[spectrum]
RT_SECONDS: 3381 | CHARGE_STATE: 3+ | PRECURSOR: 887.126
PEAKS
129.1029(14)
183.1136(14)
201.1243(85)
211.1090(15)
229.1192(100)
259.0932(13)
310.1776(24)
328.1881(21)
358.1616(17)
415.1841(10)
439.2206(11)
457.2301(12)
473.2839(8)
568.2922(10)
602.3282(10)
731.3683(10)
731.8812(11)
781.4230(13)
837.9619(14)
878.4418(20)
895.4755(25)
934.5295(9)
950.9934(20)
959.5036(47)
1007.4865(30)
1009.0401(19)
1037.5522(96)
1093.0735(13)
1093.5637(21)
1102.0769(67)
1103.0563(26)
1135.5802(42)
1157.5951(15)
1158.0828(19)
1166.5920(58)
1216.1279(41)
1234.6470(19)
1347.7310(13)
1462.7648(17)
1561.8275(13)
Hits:
1. EVVEEGVQDIVDLVKEFEEINAR | confident
Modified residues: none
Matched intensity: 94%
Protein: Energy-dependent translational throttle protein EttA (ettA, Q728L7)
Protein positions: 91-113
Species: Nitratidesulfovibrio vulgaris
Observed mass: 2658.356 Da
Identified fragments: 201.1243 a2, 211.1090 b2-H2O, 229.1192 b2, 259.0932 int EE, 310.1776 b3-H2O, 328.1881 b3, 358.1616 int VEE, 415.1841 int VEEG, 439.2206 b4-H2O, 457.2301 b4, 473.2839 y4, 568.2922 y9++, 602.3282 y5, 731.3683 y6, 731.8812 y12++, 781.4230 y13++, 837.9619 y14++, 878.4418 y7, 895.4755 y15++, 950.9934 y16-NH3++, 959.5036 y16++, 1007.4865 y8, 1009.0401 y17++, 1037.5522 y18++, 1093.0735 y19-H2O++, 1093.5637 y19-NH3++, 1102.0769 y19++, 1135.5802 y9, 1157.5951 y20-H2O++, 1158.0828 y20-NH3++, 1166.5920 y20++, 1216.1279 y21++, 1234.6470 y10, 1347.7310 y11, 1462.7648 y12, 1561.8275 y13

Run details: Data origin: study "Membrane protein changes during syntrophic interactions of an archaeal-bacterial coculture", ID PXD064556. The study's record names Nitratidesulfovibrio vulgaris str. Hildenborough and Methanococcus maripaludis S2. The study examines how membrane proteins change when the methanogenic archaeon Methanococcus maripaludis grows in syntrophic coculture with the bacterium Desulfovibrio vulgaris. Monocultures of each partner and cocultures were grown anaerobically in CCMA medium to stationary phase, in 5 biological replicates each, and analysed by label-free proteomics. Proteins were cut into peptides with trypsin. The spectra come from Orbitrap Exploris 480, and fragmentation was by HCD.